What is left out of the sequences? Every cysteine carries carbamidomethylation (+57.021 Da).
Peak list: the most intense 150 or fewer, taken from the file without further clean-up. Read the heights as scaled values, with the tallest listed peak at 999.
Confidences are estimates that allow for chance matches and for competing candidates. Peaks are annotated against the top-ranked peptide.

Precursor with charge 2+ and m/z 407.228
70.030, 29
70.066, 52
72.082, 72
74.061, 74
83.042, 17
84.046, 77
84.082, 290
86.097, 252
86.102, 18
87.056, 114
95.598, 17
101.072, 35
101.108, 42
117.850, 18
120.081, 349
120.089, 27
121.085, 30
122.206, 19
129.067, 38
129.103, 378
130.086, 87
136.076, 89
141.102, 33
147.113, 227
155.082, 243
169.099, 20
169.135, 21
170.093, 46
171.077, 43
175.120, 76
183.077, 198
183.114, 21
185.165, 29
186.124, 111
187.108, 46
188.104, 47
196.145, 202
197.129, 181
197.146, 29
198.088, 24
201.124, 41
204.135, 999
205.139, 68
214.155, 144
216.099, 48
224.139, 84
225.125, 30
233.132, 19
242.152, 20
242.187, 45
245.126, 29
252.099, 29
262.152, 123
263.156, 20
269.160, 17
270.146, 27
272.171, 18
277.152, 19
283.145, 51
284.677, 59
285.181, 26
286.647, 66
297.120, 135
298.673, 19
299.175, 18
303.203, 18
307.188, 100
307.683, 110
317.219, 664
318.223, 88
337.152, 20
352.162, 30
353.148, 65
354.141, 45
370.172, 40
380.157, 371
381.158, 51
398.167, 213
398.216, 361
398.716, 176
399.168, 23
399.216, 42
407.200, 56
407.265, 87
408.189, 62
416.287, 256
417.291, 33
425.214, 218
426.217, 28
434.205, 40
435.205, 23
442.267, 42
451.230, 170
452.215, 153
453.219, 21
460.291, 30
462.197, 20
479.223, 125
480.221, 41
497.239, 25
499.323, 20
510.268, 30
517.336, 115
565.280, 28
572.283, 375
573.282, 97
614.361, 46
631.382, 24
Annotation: immonium V 72.082, immonium T 74.061, a1 84.046, immonium K-NH3 84.082, immonium L/I 86.097, immonium N 87.056, immonium Q 101.072, immonium K 101.108, y1-H2O 129.103, y1-NH3 130.086, y1 147.113, a2 155.082, b2 183.077, internal TV-H2O 183.114, y2-H2O 186.124, y2-NH3 187.108, internal NT-CO 188.104, internal NT-H2O 198.088, internal TV 201.124, y2 204.135, y2 isotope 205.139, internal NT 216.099, b3 297.120, y6-H2O++ 307.188, y6-NH3++ 307.683, y3 317.219, y3 isotope 318.223, a4 370.172, b4-H2O 380.157, b4-H2O isotope 381.158, b4 398.167, b4 isotope 399.168, y4 416.287, y4 isotope 417.291, b5-H2O 479.223, b5-H2O isotope 480.221, b5 497.239, y5-H2O 499.323, y5 517.336, y6 631.382
Proposed peptides:
1. (pyro)-QANTVLGK 0.99
Formula: C35H60N10O12
Share of listed intensity explained: 57%
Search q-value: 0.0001
Organism: Saccharomyces cerevisiae

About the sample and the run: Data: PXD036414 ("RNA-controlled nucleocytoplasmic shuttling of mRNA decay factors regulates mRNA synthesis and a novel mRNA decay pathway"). Sample: Saccharomyces cerevisiae. FLAG-tagged Xrn1 interactome affinity purified from yeast, separated by SDS-PAGE, in-gel trypsin digestion, LC-MS/MS on Q Exactive. Recorded for this sample: treatment: anti-FLAG pull-down (bait Xrn1-FLAG); extract: SDS-PAGE in-gel tryptic digest. The peptides come from proteins digested with trypsin. Fragmentation was carried out by HCD, with Q Exactive as the instrument.